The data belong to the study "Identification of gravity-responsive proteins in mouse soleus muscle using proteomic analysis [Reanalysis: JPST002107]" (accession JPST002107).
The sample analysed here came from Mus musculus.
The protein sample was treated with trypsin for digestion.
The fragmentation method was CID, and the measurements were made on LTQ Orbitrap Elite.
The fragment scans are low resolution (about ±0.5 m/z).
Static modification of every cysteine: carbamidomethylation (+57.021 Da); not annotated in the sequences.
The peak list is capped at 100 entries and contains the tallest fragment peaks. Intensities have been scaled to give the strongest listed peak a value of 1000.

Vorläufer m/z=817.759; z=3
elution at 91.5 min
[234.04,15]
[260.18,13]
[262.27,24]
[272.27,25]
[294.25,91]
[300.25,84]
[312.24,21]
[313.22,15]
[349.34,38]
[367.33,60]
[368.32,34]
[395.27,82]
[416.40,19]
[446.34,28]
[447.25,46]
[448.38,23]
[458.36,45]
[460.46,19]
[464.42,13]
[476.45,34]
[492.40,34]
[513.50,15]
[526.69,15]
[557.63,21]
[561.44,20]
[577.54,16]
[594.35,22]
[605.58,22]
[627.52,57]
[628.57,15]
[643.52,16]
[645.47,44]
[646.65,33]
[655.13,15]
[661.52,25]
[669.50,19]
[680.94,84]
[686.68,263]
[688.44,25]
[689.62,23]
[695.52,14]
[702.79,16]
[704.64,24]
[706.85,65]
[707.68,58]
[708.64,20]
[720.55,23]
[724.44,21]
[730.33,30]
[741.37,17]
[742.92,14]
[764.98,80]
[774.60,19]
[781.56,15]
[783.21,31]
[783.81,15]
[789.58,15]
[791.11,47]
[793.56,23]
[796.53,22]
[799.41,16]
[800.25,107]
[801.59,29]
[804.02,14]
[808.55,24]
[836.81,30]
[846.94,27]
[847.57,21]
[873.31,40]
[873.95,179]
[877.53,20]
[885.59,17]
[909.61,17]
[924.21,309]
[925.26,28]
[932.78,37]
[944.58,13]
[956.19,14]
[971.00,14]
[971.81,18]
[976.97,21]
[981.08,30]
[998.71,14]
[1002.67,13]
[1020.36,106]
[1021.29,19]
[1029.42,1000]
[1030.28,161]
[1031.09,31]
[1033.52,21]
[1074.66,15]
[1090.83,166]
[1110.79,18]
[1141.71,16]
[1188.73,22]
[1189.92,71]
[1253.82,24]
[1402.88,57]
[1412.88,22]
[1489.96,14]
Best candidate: [Gln->pyro-Glu]-QGLLPLTFADPSDYNKIHPVDK
Probability correct: 99%
Monoisotopic mass: 2450.2482 Da
Bonds covered: 8 of 21
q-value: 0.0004
Organism: Mus musculus
Observed mass: 2450.255 Da
Order not fixed by the main ion series: Q1-L4, T7-F8, A9-D10, P11-N15, K16-H18, P19-V20, D21-K22
Ions assigned: 262.27: y2, 395.27: b4, 458.36: y4, 492.40: b5, 605.58: b6, 686.68: y18+++, 688.44: b7-H2O, 706.85: y12++, 800.25: y14++, 808.55: b15++, 924.21: y16++, 1020.36: y18-H2O++, 1029.42: y18++, 1412.88: y12